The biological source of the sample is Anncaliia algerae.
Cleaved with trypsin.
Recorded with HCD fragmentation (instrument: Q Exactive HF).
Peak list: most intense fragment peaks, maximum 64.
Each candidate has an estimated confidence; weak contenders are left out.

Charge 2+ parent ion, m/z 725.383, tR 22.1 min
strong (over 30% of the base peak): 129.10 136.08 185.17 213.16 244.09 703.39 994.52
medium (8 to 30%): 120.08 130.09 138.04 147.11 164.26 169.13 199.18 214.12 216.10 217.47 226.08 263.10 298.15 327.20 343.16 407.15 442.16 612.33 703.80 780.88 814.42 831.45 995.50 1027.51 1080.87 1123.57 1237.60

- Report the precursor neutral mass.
  In daltons, 1448.751, from (m/z − 1.00728) × 2.

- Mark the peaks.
  147.11 = y1 +K, 703.39 = y6, 831.45 = y7 +Q, 994.52 = y8 +Y, 1123.57 = y9 +E, 1237.60 = y10 +N, 213.16 = b2 +LV, 327.20 = b3 +N, 129.10 = y1-H2O, 130.09 = y1-NH3, 814.42 = y7-NH3, 185.17 = a2, 214.12 = internal VN, 216.10 = internal TN, 226.08 = internal NE-H2O, 244.09 = internal NE, 343.16 = internal VNE, 407.15 = internal NEY, 136.08 = immonium Y

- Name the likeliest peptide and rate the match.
  1. LVNEYQTNDIIK: 0.99

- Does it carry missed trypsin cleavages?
  There are none.

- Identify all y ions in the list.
  y1, y6, y7, y8, y9 and y10.

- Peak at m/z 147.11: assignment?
  The peak at m/z 147.11 is y1: the last residue (K), charge 1+.

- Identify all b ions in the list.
  b2 and b3.